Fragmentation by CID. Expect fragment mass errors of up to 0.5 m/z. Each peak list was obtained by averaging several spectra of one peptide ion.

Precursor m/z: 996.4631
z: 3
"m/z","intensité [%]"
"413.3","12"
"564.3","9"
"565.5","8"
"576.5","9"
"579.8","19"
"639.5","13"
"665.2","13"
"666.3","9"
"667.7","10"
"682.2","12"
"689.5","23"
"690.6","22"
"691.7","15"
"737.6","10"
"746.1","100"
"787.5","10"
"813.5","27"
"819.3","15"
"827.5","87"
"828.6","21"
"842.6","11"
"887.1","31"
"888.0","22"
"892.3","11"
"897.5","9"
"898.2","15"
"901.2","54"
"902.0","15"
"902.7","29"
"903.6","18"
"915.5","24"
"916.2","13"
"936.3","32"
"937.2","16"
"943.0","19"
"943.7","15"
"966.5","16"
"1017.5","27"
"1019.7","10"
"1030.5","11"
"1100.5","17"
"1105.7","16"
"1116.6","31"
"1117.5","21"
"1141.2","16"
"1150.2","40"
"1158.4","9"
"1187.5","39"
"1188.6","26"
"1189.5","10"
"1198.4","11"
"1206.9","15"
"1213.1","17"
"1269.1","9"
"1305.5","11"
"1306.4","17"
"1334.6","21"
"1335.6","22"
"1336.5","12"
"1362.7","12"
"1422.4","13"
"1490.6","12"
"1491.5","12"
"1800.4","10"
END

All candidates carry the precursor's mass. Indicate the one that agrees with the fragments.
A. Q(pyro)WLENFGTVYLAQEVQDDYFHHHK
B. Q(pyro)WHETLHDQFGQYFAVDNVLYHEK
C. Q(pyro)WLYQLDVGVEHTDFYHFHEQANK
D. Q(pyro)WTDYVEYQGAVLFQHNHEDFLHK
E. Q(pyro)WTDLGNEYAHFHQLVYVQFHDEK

Which one? B, Q(pyro)WHETLHDQFGQYFAVDNVLYHEK.

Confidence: almost certain
Labelled peaks:
  413.3 y3
  564.3 b4
  576.5 y4
  579.8 b9²⁺
  665.2 b5
  689.5 y5
  737.6 y18³⁺ or b12-NH3²⁺
  746.1 b12²⁺
  813.5 y13²⁺
  827.5 b13²⁺
  897.5 b7-H2O or y22³⁺
  901.2 b14²⁺
  902.7 y7
  903.6 y7 iso1
  915.5 b7 or y15²⁺
  936.3 b15²⁺
  1017.5 y8
  1030.5 b8
  1100.5 b18²⁺
  1105.7 y18²⁺
  1116.6 y9
  1117.5 y9 iso1
  1141.2 b19-H2O²⁺
  1150.2 b19²⁺
  1158.4 b9
  1187.5 y10
  1188.6 y10 iso1
  1206.9 b20²⁺
  1305.5 b10
  1334.6 y11 or a11
  1362.7 b11
  1490.6 b12
  1491.5 b12 iso1